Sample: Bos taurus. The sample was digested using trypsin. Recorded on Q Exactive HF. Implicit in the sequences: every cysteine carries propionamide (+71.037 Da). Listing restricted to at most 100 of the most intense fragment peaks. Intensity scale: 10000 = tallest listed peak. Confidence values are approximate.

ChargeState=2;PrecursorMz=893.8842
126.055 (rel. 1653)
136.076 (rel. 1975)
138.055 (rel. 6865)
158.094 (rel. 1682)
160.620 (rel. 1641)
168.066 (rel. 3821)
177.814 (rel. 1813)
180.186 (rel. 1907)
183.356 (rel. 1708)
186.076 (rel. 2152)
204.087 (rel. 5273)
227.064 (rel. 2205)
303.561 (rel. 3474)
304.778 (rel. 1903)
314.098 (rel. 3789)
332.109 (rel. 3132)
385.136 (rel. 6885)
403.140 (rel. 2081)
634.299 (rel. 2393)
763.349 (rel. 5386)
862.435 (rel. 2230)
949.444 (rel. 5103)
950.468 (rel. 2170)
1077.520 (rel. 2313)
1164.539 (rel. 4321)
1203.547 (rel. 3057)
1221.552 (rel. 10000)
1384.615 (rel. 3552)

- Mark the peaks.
  634.299 y5, 763.349 y6 +E, 949.444 y8 +SV, 1077.520 y9 +Q, 1164.539 y10 +S, 1221.552 y11 +G, 1384.615 y12 +Y, 332.109 b3 +EDS, 403.140 b4 +A, 1203.547 y11-H2O, 227.064 b2-H2O, 314.098 b3-H2O, 385.136 b4-H2O, 136.076 imm. Y

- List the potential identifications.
  EDSAYGSQSVEQETEK (confidence 0.99)

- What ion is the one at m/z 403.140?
  m/z 403.140 is labelled b4, which refers to the first 4 residues (EDSA), charge 1+.

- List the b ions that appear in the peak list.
  b3 and b4.

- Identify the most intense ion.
  Peak m/z 1221.552 -> y11: the last 11 residues (GSQSVEQETEK), charge 1+.

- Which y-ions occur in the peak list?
  y5, y6, y8, y9, y10, y11 and y12.